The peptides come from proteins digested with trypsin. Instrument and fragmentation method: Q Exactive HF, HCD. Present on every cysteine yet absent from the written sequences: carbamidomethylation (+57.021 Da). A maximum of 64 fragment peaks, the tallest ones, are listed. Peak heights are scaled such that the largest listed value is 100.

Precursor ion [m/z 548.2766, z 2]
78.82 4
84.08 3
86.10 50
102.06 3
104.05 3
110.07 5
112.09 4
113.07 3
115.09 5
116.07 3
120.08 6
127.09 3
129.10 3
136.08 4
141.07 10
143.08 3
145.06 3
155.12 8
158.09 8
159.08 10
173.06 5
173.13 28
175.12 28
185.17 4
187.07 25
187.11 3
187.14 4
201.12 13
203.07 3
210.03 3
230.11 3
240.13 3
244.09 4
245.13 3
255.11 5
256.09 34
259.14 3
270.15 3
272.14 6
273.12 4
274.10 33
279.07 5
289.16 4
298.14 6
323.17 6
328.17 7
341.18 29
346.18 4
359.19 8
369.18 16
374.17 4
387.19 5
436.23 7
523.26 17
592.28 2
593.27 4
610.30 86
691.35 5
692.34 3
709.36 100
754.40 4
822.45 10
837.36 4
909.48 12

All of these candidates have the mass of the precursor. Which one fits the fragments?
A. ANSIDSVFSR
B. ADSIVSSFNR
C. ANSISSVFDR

B: ADSIVSSFNR.

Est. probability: 0.99
Fragment ions: y1 +R at 175.12, y2 +N at 289.16, y3 +F at 436.23, y4 +S at 523.26, y5 +S at 610.30, y6 +V at 709.36, y7 +I at 822.45, y8 +S at 909.48, b2 +AD at 187.07, b3 +S at 274.10, b4 +I at 387.19, y1-NH3 at 158.09, y2-NH3 at 272.14, y5-H2O at 592.28, y5-NH3 at 593.27, y6-H2O at 691.35, y6-NH3 at 692.34, y6-H2O++ at 346.18, b3-H2O at 256.09, b4-H2O at 369.18, a2 at 159.08, a4 at 359.19, internal-SI-CO at 173.13, internal-VS at 187.11, internal-SI at 201.12, internal-DS at 203.07, immonium L/I at 86.10, immonium R-NH3 at 112.09, immonium F at 120.08